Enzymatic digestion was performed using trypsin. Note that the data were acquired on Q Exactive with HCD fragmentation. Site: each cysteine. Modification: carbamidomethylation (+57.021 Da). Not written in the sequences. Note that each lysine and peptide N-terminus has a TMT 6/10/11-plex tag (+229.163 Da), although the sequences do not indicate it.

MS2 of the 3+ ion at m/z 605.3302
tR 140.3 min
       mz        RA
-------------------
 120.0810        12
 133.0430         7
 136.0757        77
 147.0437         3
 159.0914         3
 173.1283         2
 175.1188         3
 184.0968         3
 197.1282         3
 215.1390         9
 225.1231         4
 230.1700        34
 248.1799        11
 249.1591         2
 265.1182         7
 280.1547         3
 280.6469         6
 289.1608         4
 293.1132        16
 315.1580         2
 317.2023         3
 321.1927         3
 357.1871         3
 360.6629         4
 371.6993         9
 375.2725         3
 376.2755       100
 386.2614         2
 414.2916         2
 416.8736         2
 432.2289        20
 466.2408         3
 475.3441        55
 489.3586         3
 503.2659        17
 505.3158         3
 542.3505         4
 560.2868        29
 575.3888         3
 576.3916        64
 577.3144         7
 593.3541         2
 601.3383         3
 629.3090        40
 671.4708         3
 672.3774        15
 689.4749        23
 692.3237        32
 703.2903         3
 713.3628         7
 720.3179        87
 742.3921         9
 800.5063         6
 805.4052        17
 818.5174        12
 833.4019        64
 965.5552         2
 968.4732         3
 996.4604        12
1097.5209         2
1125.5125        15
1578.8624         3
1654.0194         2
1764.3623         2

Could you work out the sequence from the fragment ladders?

With a charge of 3+, the precursor at m/z 605.3302 amounts to 1812.969 Da as a neutral molecule.

y series, C-terminal residue first, counted from water plus a proton (19.018):
y1 376.2755: +357.2577 = K(+229.16)
y2 475.3441: +99.0686 = V
y3 576.3916: +101.0475 = T
y4 689.4749: +113.0833 = L/I
y5 818.5174: +129.0425 = E
Spacing between the final y ion and MH+: 995.46 = an unresolved gap

The b series is read from the N-terminus and starts from a proton (1.007):
b1 317.2023: +316.1950 = S with the terminal +229.16
b2 432.2289: +115.0266 = D
b3 503.2659: +71.0370 = A
b4 560.2868: +57.0209 = G
b5 720.3179: +160.0311 = C(+57.02)
b6 833.4019: +113.0840 = L/I
b7 996.4604: +163.0585 = Y
b8 1125.5125: +129.0521 = E

It matches SDAGCLYELTVK, which is 1812.970 Da by calculation. The mass differences alone cannot distinguish L from I.

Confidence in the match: high, 99%
Peak annotations: 133.0430 immonium C(cam) | 136.0757 immonium Y | 197.1282 internal-LT-H2O | 215.1390 internal-LT | 230.1700 cleaved tag | 265.1182 internal-YE-CO | 293.1132 internal-YE | 317.2023 b1 | 376.2755 y1 | 432.2289 b2 | 475.3441 y2 | 503.2659 b3 | 560.2868 b4 | 576.3916 y3 | 671.4708 y4-H2O | 689.4749 y4 | 692.3237 a5 | 720.3179 b5 | 800.5063 y5-H2O | 805.4052 a6 | 818.5174 y5 | 833.4019 b6 | 968.4732 a7 | 996.4604 b7 | 1125.5125 b8